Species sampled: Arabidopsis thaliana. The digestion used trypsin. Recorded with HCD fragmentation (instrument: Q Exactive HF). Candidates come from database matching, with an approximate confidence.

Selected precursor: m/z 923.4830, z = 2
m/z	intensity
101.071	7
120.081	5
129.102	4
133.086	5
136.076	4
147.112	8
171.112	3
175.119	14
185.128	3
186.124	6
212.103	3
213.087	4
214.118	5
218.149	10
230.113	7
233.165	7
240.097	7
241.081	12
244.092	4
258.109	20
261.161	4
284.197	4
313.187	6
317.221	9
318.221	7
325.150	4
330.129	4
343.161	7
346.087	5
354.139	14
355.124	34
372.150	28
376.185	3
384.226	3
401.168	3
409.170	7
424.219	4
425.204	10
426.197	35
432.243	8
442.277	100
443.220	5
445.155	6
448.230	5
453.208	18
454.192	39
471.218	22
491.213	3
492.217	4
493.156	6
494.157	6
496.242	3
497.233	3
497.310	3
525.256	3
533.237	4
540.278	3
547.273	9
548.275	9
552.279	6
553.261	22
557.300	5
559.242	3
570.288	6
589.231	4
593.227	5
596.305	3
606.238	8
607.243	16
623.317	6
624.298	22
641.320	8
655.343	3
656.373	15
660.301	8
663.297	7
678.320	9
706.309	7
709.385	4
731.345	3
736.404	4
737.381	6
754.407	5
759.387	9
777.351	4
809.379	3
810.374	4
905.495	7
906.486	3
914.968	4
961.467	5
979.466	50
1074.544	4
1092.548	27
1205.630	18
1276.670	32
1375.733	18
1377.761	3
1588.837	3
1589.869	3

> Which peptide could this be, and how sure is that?
QENVVALLGYCVDGPLR
Confidence: 0.99

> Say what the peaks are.
y_1 at 175.119, y_4 at 442.277, y_5 at 557.300, y_6 at 656.373, y_7 at 759.387, y_9 at 979.466, y_10 at 1092.548, y_11 at 1205.630, y_12 at 1276.670, y_13 at 1375.733, y_15 at 1588.837, b_2 at 258.109, b_3 at 372.150, b_4 at 471.218, b_5 at 570.288, b_6 at 641.320, b_7 at 754.407, y_5-NH3 at 540.278, y_9-H2O at 961.467, y_10-H2O at 1074.544, b_2-H2O at 240.097, b_2-NH3 at 241.081, b_3-H2O at 354.139, b_3-NH3 at 355.124, b_4-H2O at 453.208, b_4-NH3 at 454.192, b_5-H2O at 552.279, b_5-NH3 at 553.261, b_6-H2O at 623.317, b_6-NH3 at 624.298, b_7-H2O at 736.404, b_7-NH3 at 737.381, a_1 at 101.071, a_2 at 230.113, parent-NH3²⁺ at 914.968, int. VA at 171.112, int. AL at 185.128, int. NV-CO at 186.124, int. NV at 214.118, int. EN at 244.092, int. VAL at 284.197, int. NVV at 313.187, int. ENV-H2O at 325.150, int. ENV at 343.161, int. NVVA at 384.226, immonium Y at 136.076

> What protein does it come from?
Receptor-like cytoplasmic kinase 1 (CARK1, Q9LUT0), residues 121 to 137 (shared; other genes: 1).

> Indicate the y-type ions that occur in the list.
y1, y4, y5, y6, y7, y9, y10, y11, y12, y13 and y15.

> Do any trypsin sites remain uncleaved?
No.